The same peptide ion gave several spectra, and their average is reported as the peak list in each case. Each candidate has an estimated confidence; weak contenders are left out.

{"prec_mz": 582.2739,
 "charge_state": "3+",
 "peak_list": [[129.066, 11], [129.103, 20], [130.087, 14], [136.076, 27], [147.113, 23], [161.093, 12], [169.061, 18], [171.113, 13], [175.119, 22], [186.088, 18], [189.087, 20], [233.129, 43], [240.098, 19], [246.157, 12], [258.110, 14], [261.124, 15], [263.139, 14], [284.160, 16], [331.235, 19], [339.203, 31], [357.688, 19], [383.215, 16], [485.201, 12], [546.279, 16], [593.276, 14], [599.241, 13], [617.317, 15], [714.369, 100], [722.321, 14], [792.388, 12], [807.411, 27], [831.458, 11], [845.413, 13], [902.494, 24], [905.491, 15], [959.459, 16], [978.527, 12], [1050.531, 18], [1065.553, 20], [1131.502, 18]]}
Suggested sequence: TSIPSQGDNMPAYHAR
Assignment confidence: 99%
Other contenders: none
Chemical formula: C73H113N23O25S; Calculated monoisotopic mass: 1743.7999 Da; Backbone bonds with an ion: 11 of 15; Protein: Putative carboxymethylenebutenolidase (ysgA, P56262); Position in protein: 33-48; Order not shown by the fragments: T1-S2, P4-Q6, G7-D8
Peak annotations: 175.119 -> y1, 246.157 -> y2, 383.215 -> y3, 546.279 -> y4, 617.317 -> y5, 714.369 -> y6, 357.688 -> y6 2+, 845.413 -> y7, 959.459 -> y8, 1131.502 -> y10, 722.321 -> y13 2+, 189.087 -> b2, 284.160 -> b3-H2O, 161.093 -> a2, 186.088 -> int QG, 485.201 -> int PSQGD, 599.241 -> int PSQGDN, 136.076 -> Y immonium

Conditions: Species: Escherichia coli. For these spectra the fragmentation method was HCD.